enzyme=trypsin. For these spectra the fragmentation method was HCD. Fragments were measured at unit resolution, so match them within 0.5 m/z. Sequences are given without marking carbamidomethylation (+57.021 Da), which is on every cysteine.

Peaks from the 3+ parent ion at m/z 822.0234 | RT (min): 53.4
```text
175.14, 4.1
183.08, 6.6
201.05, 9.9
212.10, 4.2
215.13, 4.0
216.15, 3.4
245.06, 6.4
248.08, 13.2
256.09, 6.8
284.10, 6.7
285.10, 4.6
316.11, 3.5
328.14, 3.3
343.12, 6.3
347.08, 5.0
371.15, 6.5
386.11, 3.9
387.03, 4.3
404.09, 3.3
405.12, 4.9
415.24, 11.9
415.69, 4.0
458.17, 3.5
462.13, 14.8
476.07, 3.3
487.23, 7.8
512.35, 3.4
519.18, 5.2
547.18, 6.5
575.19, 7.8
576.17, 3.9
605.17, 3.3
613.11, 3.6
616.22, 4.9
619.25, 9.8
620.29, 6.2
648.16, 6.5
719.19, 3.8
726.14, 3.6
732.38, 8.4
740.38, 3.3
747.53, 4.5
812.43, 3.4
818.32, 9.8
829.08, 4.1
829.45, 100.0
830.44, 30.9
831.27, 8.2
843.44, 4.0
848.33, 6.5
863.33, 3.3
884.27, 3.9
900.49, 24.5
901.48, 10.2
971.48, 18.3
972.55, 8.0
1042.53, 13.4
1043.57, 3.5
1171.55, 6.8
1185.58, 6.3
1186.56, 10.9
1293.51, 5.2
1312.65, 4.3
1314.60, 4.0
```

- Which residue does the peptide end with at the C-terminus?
  The residue is arginine (R).

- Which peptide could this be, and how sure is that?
  - SCVDINECDEAEAAAPLCVNAR (prob. 99%)

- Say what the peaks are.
  175.14: y1
248.08: b2
343.12: y3-NH3
347.08: b3
415.24: y7^2
462.13: b4
575.19: b5
576.17: b5 iso1
619.25: y5
732.38: y6
812.43: y7-NH3
818.32: b7
829.45: y7
830.44: y7 iso1
900.49: y8
901.48: y8 iso1
971.48: y9
972.55: y9 iso1
1042.53: y10
1043.57: y10 iso1
1171.55: y11
1293.51: b11

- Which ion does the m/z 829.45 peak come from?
  The annotation at m/z 829.45 is y7, which stands for the last 7 residues (PLCVNAR), charge 1+.